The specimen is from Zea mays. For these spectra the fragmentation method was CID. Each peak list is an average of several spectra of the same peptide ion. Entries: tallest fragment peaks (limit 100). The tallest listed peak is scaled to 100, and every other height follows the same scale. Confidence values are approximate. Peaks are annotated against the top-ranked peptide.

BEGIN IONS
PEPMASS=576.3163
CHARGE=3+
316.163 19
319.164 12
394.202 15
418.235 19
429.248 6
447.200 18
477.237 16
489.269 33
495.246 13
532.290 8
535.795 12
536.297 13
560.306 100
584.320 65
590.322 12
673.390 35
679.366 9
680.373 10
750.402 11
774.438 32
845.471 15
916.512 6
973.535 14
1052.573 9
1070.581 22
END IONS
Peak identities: 319.164 is y3 | 418.235 is y4 | 489.269 is y5 | 673.390 is y7 | 774.438 is y8 | 845.471 is y9 | 916.512 is y10 | 973.535 is y11 | 1070.581 is y12 | 535.795 is y12²⁺ | 584.320 is y13²⁺ | 316.163 is b3 | 447.200 is b4 | 1052.573 is y12-H2O | 394.202 is int PPGAA | 495.246 is int PPGAAT | 536.297 is y12²⁺+i
Top hit: AMLMLPPGAATIAAVGSR, probability 99%
Mods: none
Theoretical neutral mass: 1725.9270 Da
Backbone bonds with an ion: 12 of 17